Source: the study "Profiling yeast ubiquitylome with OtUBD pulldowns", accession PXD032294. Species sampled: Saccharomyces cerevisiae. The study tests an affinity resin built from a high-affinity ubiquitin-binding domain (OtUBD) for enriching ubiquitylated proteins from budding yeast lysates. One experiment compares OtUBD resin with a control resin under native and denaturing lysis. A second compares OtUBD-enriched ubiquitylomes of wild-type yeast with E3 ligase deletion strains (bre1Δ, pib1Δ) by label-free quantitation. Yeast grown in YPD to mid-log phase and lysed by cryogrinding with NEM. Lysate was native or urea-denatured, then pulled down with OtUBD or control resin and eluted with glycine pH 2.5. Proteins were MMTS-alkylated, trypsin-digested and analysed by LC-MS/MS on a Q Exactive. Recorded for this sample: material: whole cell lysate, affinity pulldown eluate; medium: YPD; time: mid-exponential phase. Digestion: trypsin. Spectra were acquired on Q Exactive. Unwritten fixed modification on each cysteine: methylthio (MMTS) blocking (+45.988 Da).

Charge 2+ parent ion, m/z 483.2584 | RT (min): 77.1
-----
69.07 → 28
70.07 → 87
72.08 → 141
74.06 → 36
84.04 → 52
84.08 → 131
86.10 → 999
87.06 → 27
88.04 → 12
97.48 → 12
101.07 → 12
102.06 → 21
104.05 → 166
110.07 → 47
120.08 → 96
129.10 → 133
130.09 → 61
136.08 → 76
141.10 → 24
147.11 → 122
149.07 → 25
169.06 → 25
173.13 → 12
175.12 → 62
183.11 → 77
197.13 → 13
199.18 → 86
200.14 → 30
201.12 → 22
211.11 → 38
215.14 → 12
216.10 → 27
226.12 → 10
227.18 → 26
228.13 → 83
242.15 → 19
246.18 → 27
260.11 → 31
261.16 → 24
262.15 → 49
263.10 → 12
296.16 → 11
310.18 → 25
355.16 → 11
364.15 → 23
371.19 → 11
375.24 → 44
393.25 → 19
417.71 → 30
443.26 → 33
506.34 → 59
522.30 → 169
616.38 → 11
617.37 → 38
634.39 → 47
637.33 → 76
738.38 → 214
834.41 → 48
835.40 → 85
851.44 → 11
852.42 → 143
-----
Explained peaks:
175.12,y1 +R
262.15,y2 +S
375.24,y3 +I
522.30,y4 +F
637.33,y5 +D
738.38,y6 +T
852.42,y7 +N
228.13,b2 +IN
834.41,y7-H2O
835.40,y7-NH3
417.71,y7-H2O 2+
211.11,b2-NH3
200.14,a2
173.13,int. IS-CO
183.11,int. IS-H2O
201.12,int. IS
216.10,int. NT
261.16,int. FI
263.10,int. DF
364.15,int. TDF
74.06,imm(T)
86.10,imm(L/I)
87.06,imm(N)
88.04,imm(D)
120.08,imm(F)
Putative peptide: INTDFISR
Posterior probability: 0.99
Close rivals: -
Modifications: none; Precursor mass error: +4.6 ppm; Bonds covered: 7 of 7; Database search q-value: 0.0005; Organism: Saccharomyces cerevisiae; Residues the ladder does not order: none